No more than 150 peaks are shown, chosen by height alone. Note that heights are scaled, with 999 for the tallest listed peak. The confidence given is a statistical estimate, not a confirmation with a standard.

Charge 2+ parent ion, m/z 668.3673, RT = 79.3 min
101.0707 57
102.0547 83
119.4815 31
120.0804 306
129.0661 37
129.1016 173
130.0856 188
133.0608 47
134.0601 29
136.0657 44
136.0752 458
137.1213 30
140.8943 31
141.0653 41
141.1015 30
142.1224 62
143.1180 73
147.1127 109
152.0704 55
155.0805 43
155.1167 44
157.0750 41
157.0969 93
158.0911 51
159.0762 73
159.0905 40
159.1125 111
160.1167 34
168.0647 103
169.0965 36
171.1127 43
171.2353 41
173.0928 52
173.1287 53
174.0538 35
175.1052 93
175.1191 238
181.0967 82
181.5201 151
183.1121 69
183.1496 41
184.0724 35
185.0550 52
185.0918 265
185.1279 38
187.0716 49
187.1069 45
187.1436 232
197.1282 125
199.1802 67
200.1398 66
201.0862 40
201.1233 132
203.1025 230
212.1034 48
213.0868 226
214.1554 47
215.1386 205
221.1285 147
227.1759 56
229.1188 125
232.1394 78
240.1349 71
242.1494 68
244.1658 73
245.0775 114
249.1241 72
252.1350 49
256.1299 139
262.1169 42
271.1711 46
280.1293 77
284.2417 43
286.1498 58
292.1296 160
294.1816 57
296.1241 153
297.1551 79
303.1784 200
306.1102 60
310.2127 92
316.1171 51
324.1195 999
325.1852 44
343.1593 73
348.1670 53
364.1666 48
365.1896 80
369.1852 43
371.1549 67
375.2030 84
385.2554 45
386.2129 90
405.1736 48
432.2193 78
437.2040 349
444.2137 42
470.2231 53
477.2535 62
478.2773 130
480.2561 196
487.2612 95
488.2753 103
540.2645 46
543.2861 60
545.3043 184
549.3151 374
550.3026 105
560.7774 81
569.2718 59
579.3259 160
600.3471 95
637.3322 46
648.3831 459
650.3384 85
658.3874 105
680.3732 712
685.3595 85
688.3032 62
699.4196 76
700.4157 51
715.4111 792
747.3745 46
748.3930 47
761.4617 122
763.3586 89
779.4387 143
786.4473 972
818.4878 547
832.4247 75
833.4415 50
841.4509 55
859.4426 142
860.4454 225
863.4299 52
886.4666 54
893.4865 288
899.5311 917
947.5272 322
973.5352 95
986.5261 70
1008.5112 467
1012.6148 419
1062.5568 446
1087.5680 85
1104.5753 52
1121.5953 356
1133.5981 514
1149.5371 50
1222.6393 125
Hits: {"ITLDNVTVSFAR": "99%"}
Modified residues: none; Elemental formula: C59H98N16O19; Bond coverage: 9 of 11; Protein match: Prokaryotic-type class I peptide chain release factors domain-containing protein (KIW84_042112, A0A9D5AS68); Organism: Pisum sativum; Measured neutral mass: 1334.720 Da; Order not fixed by the main ion series: S9-A11
Ion assignments:
680.37	y6+
1008.51	y9+
1121.60	y10+
120.08	imm F
893.49	y8+
175.12	y1+
187.14	a2+
215.14	b2+
480.26	y4+
579.33	y5+
779.44	y7+
197.13	b2-H2O+
1222.64	y11+
310.21	b3-H2O+
1104.58	y10-NH3+
158.09	y1-NH3+
540.26	b5-NH3+

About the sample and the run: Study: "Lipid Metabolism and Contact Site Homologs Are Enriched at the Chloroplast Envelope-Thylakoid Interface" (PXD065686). Organism(s): Lathyrus oleraceus. Protease for the digest: trypsin. Run on Orbitrap Eclipse.